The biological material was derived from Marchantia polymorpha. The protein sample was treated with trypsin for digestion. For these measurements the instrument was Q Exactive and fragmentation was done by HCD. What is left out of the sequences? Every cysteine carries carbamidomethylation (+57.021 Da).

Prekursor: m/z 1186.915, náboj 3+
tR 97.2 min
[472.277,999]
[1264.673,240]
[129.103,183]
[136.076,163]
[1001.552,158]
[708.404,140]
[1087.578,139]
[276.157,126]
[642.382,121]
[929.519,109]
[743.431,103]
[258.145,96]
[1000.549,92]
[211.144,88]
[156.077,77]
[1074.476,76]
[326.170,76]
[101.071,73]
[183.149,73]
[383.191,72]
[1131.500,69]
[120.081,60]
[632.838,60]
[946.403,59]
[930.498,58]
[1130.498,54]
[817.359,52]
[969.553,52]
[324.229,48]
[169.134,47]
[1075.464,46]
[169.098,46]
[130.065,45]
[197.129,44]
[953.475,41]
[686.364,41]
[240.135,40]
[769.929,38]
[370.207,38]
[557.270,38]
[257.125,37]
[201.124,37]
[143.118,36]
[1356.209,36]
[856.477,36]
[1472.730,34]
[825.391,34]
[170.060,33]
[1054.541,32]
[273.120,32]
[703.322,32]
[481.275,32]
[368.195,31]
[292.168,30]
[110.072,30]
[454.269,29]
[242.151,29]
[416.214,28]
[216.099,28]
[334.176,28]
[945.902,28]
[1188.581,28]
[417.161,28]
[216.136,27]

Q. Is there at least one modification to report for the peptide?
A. Yes. Modification list: oxidation on M13.

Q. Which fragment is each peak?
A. 276.157 y2, 472.277 y4, 642.382 y6, 743.431 y7, 929.519 y8, 1000.549 y9, 1087.578 y10, 216.136 b2, 416.214 b4, 703.322 b7, 817.359 b8, 946.403 b9, 1074.476 b10, 1131.500 b11, 945.902 b18(2+), 1130.498 b21(2+), 129.103 y1-18, 258.145 y2-18, 454.269 y4-18, 769.929 y14-17(2+), 169.134 internal-PV-28, 183.149 internal-IP-28, 197.129 internal-PV, 201.124 internal-VT, 211.144 internal-IP, 242.151 internal-IQ, 257.125 internal-QQ, 326.170 internal-PVE, 370.207 internal-IQQ, 417.161 internal-AESE, 101.071 immonium Q

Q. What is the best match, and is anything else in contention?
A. SKAESEANEQGPM(ox)VTEADIQQIVSAWTGIPVEK (confidence 0.99)

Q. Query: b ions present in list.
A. b2, b4, b7, b8, b9, b10, b11, b18 and b21.

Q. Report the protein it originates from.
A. Clp R domain-containing protein (AXG93_2584s1030, A0A176VGI2), residues 765 to 797 (not unique: other genes encoding it, 1).

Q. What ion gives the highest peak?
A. What appears at m/z 472.277 is y4, namely the last 4 residues (PVEK), charge 1+.